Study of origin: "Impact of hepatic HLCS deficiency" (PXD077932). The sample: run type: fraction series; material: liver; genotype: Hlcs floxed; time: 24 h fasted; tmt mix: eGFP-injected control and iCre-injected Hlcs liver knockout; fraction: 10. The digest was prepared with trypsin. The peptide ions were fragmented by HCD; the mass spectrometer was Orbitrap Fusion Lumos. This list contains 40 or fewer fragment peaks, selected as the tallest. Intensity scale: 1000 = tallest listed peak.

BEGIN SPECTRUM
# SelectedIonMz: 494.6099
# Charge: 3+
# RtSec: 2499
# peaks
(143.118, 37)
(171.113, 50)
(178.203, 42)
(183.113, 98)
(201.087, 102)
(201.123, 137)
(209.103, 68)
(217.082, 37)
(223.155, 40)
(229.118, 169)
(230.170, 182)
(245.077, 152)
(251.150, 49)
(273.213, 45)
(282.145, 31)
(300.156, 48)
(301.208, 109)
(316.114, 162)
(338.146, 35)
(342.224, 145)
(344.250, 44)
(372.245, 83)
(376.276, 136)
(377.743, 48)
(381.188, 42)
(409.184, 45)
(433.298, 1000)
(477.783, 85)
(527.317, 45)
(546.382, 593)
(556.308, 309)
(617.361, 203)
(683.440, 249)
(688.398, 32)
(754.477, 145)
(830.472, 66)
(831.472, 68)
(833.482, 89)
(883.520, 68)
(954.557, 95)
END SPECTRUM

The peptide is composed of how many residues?
12 amino acid residues.

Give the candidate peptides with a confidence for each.
LDEAVAEAHLGK(tmt) (very strong)

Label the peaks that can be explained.
376.276	y1
433.298	y2
546.382	y3
683.440	y4
342.224	y4^2
754.477	y5
377.743	y5^2
883.520	y6
954.557	y7
477.783	y7^2
527.317	y8^2
229.118	b2
201.123	a2
143.118	int AV-28
171.113	int AV
201.087	int EA
209.103	int AH
217.082	int DE-28
223.155	int HL-28
245.077	int DE
251.150	int HL
282.145	int EAV-18
300.156	int EAV
316.114	int DEA
338.146	int EAH
409.184	int AEAH
230.170	whole tag

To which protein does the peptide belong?
Adenosylhomocysteinase (Ahcy, P50247), residues 390 to 401 (other genes whose proteins hold it: 3).

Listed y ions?
y1, y2, y3, y4, y5, y6, y7 and y8.